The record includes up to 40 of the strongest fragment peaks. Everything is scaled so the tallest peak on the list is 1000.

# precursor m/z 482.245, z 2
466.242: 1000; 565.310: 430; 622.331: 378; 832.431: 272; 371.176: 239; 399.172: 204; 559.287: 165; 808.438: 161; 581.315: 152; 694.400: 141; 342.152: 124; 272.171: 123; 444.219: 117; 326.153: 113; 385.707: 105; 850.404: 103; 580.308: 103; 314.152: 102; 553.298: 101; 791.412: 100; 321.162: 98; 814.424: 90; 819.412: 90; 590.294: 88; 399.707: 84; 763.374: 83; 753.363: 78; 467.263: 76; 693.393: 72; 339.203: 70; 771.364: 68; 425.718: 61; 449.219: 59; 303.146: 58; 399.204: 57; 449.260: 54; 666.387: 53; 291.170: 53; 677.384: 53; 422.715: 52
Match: MN(-17.03)LGVGAYR (uncertain)
Peaks accounted for: y4 466.242, y5 565.310, y6 622.331, y8 832.431, a4 371.176, b4 399.172, b3 342.152, a3 314.152, y2-NH3 321.162, b8-H2O 771.364, y4-NH3 449.219

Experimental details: The analysed material came from Homo sapiens. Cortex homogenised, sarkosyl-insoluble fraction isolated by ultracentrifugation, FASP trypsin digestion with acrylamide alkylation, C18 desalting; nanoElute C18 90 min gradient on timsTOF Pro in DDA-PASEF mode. Experimental condition: material: cerebral cortex; clinical group: chronic traumatic encephalopathy; extract: sarkosyl-insoluble fraction. The proteins underwent trypsin digestion. Run on timsTOF Pro.